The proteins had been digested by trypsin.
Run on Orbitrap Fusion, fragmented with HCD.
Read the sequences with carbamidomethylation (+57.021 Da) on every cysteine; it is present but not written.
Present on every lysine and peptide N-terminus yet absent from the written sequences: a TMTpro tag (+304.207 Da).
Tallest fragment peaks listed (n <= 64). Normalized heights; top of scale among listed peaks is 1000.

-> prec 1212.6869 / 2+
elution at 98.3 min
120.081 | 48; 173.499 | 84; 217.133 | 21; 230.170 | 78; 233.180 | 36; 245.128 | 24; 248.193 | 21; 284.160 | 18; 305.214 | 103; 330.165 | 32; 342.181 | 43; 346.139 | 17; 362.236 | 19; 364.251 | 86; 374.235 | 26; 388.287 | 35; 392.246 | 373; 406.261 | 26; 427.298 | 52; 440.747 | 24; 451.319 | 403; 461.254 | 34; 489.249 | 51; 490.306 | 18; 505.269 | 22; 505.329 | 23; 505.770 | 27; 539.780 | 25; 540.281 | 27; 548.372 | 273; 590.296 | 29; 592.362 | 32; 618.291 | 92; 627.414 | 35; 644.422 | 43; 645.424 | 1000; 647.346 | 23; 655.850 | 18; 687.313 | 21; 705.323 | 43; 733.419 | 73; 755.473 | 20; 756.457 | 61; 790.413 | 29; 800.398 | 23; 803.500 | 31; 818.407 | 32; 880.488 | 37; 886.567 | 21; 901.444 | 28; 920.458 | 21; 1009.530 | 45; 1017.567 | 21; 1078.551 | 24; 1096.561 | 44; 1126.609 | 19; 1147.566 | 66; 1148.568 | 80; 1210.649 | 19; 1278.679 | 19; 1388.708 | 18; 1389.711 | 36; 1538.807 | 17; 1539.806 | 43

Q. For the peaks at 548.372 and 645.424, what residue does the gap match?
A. For a gap of 97.052, the match is proline (P), with residue mass 97.053.

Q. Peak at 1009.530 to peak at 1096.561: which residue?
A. Between the peaks lies a gap of 87.031, matching serine (S), for which the residue mass is 87.032.

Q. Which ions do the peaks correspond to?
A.
- 451.319: y1 +K
- 548.372: y2 +P
- 645.424: y3 +P
- 886.567: y5 +LQ
- 392.246: b1 +S
- 733.419: b4 +PPF
- 880.488: b5 +F
- 1009.530: b6 +E
- 1096.561: b7 +S
- 1538.807: b11
- 627.414: y3-18
- 755.473: y4-18
- 756.457: y4-17
- 1078.551: b7-18
- 364.251: a1
- 217.133: PF-28 internal
- 245.128: PF internal
- 330.165: ESL internal
- 342.181: PPF internal
- 489.249: PPFF internal
- 618.291: PPFFE internal
- 705.323: PPFFES internal
- 120.081: imm. F
- 305.214: cleaved tag

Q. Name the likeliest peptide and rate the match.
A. SPPFFESLTLDLQPPK (99%)